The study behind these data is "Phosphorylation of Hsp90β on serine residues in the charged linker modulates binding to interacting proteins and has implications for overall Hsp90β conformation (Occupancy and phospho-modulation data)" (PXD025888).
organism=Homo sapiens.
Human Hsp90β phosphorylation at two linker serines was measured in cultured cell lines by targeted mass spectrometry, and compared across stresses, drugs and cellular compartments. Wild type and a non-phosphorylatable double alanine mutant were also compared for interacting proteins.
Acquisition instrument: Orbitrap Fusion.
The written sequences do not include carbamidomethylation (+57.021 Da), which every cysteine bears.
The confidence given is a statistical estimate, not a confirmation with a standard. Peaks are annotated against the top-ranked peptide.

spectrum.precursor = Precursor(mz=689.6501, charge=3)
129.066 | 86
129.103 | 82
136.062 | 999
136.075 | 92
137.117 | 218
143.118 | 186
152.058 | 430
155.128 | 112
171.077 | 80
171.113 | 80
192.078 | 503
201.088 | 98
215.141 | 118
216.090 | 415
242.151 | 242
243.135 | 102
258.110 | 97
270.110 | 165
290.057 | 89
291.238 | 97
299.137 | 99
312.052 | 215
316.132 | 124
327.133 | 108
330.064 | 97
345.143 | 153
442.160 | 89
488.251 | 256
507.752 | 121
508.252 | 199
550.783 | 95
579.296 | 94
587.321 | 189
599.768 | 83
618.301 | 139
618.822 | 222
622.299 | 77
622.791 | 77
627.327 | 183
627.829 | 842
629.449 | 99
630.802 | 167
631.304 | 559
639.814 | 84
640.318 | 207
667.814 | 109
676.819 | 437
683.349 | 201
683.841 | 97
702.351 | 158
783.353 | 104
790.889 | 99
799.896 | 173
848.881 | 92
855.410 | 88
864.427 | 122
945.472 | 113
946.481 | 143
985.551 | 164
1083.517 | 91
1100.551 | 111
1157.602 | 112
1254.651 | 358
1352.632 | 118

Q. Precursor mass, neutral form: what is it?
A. Multiplying (m/z − 1.00728) by 3 gives a neutral mass of 2065.928 Da.

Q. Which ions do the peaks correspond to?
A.
155.128,y(1) +K(+8)
291.238,y(2) +K(+8)
629.449,y(5) +TTK(+8)
1083.517,y(9)
599.768,y(10)^2 +D
1352.632,y(12) +PG
676.819,y(12)^2
848.881,y(16)^2
129.066,b(2) +AG
242.151,b(3) +L
137.117,y(1)-H2O
985.551,y(9)-H3PO4
1100.551,y(10)-H3PO4
550.783,y(10)-H3PO4^2
1157.602,y(11)-H3PO4
579.296,y(11)-H3PO4^2
1254.651,y(12)-H3PO4
627.829,y(12)-H3PO4^2
667.814,y(12)-H2O^2
799.896,y(16)-H3PO4^2
864.427,y(17)-H3PO4^2
258.110,GAE internal
270.110,PGD internal
327.133,PGDG internal
345.143,ESGA internal
442.160,PGDGD internal

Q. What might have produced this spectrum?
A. AGLESGAEPGDGDS(ph)DTTK(+8)K(+8)K(+8)
Match confidence: fairly high